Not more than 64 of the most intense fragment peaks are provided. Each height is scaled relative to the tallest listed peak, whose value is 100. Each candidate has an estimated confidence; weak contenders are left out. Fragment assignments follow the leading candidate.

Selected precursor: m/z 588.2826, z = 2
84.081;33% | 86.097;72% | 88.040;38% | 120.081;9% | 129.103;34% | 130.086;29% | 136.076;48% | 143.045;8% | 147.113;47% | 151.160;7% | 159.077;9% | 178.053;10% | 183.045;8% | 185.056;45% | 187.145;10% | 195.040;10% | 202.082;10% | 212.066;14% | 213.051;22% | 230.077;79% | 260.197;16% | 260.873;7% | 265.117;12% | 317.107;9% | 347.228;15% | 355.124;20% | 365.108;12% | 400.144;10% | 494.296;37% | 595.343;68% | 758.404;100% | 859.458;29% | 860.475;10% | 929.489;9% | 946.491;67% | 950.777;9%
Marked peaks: 147.113 (y1+), 260.197 (y2+), 347.228 (y3+), 494.296 (y4+), 595.343 (y5+), 758.404 (y6+), 859.458 (y7+), 946.491 (y8+), 230.077 (b2+), 317.107 (b3+), 129.103 (y1-H2O+), 130.086 (y1-NH3+), 212.066 (b2-H2O+), 213.051 (b2-NH3+), 400.144 (b4-H2O+), 88.040 (a1+), 202.082 (a2+), 265.117 (internal TY), 84.081 (imm K-NH3), 86.097 (imm L/I), 120.081 (imm F), 136.076 (imm Y)
First choice: DNSTYTFSIK
Assignment confidence: confident, 99%
PTMs: none | Mass error: +0.0 ppm | Share of listed intensity explained: 82% | Backbone bonds with an ion: 8 of 9 | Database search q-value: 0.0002 | Species: Flavobacterium johnsoniae | Measured neutral mass: 1174.551 Da

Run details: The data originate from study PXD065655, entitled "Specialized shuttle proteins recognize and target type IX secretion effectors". In terms of species, the sample is from Flavobacterium johnsoniae. The study asks which PorP/SprF-like shuttle proteins recognize Type B C-terminal domains (CTDs) of type IX secretion substrates in Flavobacterium johnsoniae. Strains producing sfGFP fused to various CTDs, or periplasmic sfGFP as a control, were cross-linked and anti-GFP pull-downs were analysed by label-free quantitative proteomics, with three biological replicates each injected three times. Sample details: strain: CJ1827 (streptomycin-resistant derivative of ATCC 17061); material: cell lysate; medium: Casitone Yeast Extract (CYE); extract: anti-GFP co-immunoprecipitation after DSSO cross-linking. For digestion, trypsin was used. The instrument was Q Exactive Plus. Charge deconvolution was applied to those fragments whose charge was readable.